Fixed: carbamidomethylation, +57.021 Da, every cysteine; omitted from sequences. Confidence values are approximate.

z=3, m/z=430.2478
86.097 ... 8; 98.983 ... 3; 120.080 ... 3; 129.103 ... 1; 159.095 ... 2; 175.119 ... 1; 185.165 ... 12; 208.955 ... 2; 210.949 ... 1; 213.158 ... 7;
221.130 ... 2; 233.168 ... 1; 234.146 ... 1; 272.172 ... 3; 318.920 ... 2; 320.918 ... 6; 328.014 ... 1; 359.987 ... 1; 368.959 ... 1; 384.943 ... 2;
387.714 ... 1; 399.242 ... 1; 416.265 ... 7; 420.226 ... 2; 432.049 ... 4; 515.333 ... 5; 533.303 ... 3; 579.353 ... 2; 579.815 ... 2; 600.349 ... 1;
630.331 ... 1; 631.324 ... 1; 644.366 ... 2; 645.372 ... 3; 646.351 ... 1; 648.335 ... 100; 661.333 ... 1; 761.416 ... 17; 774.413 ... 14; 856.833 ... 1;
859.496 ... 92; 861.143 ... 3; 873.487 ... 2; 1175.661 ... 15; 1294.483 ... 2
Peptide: LFRVEEVQLR
Confidence in the match: 99%
PTMs: none
Error: -6.5 ppm
Matched intensity: 19%
Cleavages seen: 5 of 9
Order taken from the database: F2-E5, Q8-L9
Marked peaks: imm L/I at 86.097; imm F at 120.080; y1 at 175.119; a2 at 233.168; b6++ at 387.714; y3-NH3 at 399.242; y3 at 416.265; y4 at 515.333; y9-NH3++ at 579.815; y5 at 644.366; b5 at 645.372; b6 at 774.413; b7 at 873.487; y9 at 1175.661

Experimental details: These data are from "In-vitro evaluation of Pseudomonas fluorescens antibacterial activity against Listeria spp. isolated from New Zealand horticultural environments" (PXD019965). The sample originates from Pseudomonas fluorescens. Recorded for this sample: material: cells; medium: BHI broth; time: 24 h growth; extract: whole-cell lysate, tryptic digest. Proteolysis: trypsin. The spectra were recorded on TripleTOF 6600.